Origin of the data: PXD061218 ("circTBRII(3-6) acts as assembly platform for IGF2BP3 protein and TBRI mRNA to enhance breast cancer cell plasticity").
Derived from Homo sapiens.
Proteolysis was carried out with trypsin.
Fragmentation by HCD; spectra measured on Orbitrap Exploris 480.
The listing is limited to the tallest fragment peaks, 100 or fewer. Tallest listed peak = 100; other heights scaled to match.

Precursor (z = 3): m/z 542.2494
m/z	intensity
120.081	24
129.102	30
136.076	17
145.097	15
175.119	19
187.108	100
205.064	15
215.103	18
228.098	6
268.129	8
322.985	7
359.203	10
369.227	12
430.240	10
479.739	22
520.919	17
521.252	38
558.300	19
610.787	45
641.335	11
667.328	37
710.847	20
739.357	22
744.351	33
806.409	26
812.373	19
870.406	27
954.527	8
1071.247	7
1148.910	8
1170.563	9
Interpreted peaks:
- 175.119: y1+
- 359.203: y3+
- 430.240: y4+
- 558.300: y5+
- 479.739: y8++
- 610.787: y10++
- 667.328: y11++
- 710.847: y12++
- 739.357: y13++
- 205.064: b2+
- 228.098: b3-CH4SO+
- 520.919: parent-CH4SO+++
- 120.081: imm. F
Proposed sequence: M[+15.9949]GSIFDREDQASPR
Est. probability: 99%
Modified residues: oxidation on M1; Chemical formula: C66H105N21O25S; Monoisotopic mass: 1623.7311 Da; Precursor mass error: -2.9 ppm; Matched intensity: 40%; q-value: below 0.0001; From protein: Smoothelin (SMTN, P53814); Location: 718-731; Protein's organism: Homo sapiens; Precursor neutral mass: 1623.726 Da; Order not fixed by the main ion series: F5-D6, R7-D9, S12-P13